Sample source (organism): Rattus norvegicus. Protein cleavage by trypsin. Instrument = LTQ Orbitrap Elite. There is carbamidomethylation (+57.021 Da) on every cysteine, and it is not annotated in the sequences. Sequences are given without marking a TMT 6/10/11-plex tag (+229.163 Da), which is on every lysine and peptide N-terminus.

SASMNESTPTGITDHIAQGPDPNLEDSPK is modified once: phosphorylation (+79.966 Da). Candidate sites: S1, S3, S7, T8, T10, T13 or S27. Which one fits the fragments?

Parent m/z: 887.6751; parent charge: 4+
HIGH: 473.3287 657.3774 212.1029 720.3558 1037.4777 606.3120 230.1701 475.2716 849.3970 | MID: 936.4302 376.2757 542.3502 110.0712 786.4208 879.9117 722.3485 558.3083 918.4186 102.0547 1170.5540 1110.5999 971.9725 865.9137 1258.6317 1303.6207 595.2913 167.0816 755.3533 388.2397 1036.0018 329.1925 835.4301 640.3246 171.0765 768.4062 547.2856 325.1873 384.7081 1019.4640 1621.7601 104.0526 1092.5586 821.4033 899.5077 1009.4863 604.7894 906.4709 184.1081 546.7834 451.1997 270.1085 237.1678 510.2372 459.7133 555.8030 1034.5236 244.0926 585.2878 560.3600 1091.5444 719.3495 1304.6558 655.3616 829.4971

Localization to S27 is in line with b15(2+) at 879.9117, b17(2+) at 971.9725 and b21(2+) at 1170.5540; localization to T13 is not. S27 fits b15(2+) at 879.9117, b17(2+) at 971.9725 and b21(2+) at 1170.5540; the alternative, T10, fails to. A fit to b15(2+) at 879.9117, b8 at 1037.4777 and b21(2+) at 1170.5540 is obtained with S27 and not with T8. S27 bears the modification, and the peptide is SASMNESTPTGITDHIAQGPDPNLEDS[+79.9663]PK.

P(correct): 99%
Annotation: 473.3287 y2 | 657.3774 y4-H3PO4 | 212.1029 internal-PN | 720.3558 b5 | 1037.4777 b8 | 606.3120 b4 | 230.1701 intact tag | 475.2716 b3 | 849.3970 b6 | 936.4302 b7 | 376.2757 y1 | 542.3502 y3-H3PO4 | 110.0712 Imm-H | 786.4208 y5-H3PO4 | 879.9117 b15(2+) | 918.4186 b7-H2O | 102.0547 Imm-E | 1170.5540 b21(2+) | 1110.5999 y8-H3PO4 | 971.9725 b17(2+) | 755.3533 y4 | 388.2397 b2 | 1036.0018 b18(2+) | 329.1925 y4-H3PO4(2+) | 640.3246 y3 | 325.1873 internal-PNL | 1019.4640 b8-H2O | 1621.7601 b14 | 104.0526 Imm-M | 821.4033 a6 | 899.5077 y6-H3PO4 | 1009.4863 a8 | 604.7894 y8(2+) | 184.1081 internal-PN-CO | 270.1085 internal-GPD | 237.1678 y2(2+) | 555.8030 y8-H3PO4(2+) | 244.0926 internal-NE | 585.2878 internal-PTGITD